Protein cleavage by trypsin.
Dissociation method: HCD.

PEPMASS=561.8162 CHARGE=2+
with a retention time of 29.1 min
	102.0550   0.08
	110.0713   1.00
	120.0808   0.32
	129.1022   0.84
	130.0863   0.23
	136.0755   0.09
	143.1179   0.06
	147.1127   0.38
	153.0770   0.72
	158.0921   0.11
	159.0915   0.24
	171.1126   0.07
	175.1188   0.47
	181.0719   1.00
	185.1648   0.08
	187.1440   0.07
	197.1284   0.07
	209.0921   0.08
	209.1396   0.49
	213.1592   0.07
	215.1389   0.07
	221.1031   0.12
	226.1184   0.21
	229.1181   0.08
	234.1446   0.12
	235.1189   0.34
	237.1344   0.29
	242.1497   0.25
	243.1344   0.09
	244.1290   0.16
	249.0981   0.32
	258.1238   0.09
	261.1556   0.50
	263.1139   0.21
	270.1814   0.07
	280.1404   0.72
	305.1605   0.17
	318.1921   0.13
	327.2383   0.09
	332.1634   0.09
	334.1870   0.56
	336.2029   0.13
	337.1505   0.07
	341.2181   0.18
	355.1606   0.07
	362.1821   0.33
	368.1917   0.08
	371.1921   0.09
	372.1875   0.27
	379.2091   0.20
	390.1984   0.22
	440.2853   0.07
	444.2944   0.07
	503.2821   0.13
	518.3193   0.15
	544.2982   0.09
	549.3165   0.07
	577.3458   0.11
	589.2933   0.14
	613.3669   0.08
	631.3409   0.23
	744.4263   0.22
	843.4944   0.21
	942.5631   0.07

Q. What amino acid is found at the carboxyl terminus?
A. Lysine [K].

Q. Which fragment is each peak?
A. immonium E at 102.06, immonium H at 110.07, y1-18 at 129.10, y1-17 at 130.09, LG-28 internal at 143.12, y1 at 147.11, a1 at 153.08, LG internal at 171.11, b1 at 181.07, VL-28 internal at 185.16, VL internal at 213.16, IE-28 internal at 215.14, LGA internal at 242.15, IE internal at 243.13, y2-17 at 244.13, y2 at 261.16, VLG internal at 270.18, b2 at 280.14, VLGA internal at 341.22, GAIE internal at 371.19, y3-18 at 372.19, b3 at 379.21, y3 at 390.20, y4 at 503.28, b5 at 549.32, y6 at 631.34, y7 at 744.43, y8 at 843.49, y9 at 942.56

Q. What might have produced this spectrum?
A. (carb)-HVVLGAIENK
Chance of being right: 0.99

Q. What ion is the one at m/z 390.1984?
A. The peak at m/z 390.1984 belongs to y3, i.e. the last 3 residues (ENK), charge 1+.

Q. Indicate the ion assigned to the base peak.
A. That peak, m/z 181.0719, is b1: the first residue (H), charge 1+.